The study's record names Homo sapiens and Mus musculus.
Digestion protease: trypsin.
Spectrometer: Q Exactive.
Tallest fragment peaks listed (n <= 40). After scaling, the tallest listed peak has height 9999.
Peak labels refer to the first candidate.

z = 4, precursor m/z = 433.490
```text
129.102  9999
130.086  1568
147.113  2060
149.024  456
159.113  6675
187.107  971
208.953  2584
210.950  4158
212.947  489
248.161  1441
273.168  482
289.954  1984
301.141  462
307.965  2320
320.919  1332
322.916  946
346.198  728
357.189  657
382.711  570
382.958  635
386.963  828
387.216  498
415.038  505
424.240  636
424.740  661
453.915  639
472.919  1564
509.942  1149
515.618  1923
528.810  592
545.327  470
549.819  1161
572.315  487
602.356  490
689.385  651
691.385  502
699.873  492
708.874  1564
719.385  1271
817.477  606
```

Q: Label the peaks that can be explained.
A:
129.102 y1-H2O
159.113 a2
147.113 y1
515.618 y16³⁺
130.086 y1-NH3
472.919 y15³⁺
708.874 y15²⁺
248.161 y2
187.107 b2
386.963 y16⁴⁺
689.385 y7
453.915 y14³⁺
817.477 y8
528.810 y10-H2O²⁺
387.216 y16⁴⁺ isotope
699.873 y15-H2O²⁺
602.356 y6
273.168 y5²⁺
545.327 y5

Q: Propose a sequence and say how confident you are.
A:
1. SVKGGGGNEKKSGPTVTK (99%)